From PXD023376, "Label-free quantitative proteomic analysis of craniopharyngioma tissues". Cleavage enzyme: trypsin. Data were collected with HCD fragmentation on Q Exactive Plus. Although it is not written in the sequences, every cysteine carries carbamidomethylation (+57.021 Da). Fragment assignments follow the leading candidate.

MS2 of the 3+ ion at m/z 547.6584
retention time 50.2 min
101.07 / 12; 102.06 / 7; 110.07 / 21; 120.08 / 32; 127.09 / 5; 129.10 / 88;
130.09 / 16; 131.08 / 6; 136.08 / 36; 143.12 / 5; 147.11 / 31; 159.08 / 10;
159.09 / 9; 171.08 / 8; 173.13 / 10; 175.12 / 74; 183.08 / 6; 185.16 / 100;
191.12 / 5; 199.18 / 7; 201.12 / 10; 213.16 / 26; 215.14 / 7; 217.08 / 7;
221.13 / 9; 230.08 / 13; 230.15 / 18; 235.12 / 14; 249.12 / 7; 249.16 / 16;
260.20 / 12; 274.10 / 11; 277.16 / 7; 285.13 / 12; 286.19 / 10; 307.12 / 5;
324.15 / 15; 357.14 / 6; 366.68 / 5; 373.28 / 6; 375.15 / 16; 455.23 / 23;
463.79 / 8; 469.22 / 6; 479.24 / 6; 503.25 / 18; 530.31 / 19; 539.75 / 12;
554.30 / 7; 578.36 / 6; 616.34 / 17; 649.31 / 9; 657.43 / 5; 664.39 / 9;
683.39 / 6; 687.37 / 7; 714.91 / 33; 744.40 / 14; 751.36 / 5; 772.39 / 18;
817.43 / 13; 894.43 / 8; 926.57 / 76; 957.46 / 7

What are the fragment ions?
147.11 [y1 +K], 260.20 [y2 +L], 373.28 [y3 +L], 657.43 [y6 +GQV], 926.57 [y9 +PTA], 463.79 [y9^2], 578.36 [y11^2 +TK], 664.39 [y13^2 +GD], 714.91 [y14^2 +T], 213.16 [b2 +VI], 129.10 [y1-H2O], 130.09 [y1-NH3], 185.16 [a2], 274.10 [int TGD], 375.15 [int TGDT], 455.23 [int PTAGQ], 554.30 [int PTAGQV], 101.07 [immonium Q]

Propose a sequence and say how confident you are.
VITGDTKPTAGQVLLK, 0.99

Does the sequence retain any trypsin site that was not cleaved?
Zero.

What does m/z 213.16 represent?
The peak at m/z 213.16 comes from b2, that is, the first 2 residues (VI), charge 1+.